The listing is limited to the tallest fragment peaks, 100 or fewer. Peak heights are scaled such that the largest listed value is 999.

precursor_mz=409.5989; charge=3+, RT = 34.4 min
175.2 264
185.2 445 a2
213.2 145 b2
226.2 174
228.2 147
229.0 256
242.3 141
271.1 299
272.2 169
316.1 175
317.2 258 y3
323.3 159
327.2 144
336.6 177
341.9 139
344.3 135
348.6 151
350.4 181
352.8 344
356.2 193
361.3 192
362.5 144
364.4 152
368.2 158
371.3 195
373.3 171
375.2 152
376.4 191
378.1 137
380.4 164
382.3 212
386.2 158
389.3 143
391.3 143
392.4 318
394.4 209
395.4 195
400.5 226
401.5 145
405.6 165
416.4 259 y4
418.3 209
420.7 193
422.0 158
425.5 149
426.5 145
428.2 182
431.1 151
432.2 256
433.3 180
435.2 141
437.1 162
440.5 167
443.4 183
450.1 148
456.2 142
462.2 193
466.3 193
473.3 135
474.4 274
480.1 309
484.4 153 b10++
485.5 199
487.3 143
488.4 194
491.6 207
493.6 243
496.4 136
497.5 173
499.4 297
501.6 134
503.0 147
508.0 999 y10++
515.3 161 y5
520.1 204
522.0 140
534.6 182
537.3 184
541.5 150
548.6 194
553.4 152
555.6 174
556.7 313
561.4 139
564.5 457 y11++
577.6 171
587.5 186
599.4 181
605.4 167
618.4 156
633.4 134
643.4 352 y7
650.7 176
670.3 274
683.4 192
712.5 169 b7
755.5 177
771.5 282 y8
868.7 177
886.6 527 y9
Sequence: VIKDKGAVVGIK
Reliability: 99%
Mods: none
Monoisotopic mass: 1225.7758 Da
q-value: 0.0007
Protein: Fructose-bisphosphate aldolase (ALDOA, A0A6J0U140)
Protein positions: 97-108
Precursor neutral mass: 1225.775 Da
Residues whose order the peaks leave open: G6-A7, I11-K12

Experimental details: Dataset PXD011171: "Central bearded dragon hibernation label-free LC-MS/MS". The sample was taken from Pogona vitticeps. Proteins were digested with trypsin. The instrument used was Orbitrap Fusion Lumos. Fragment masses are of low resolution, good to about 0.5 m/z.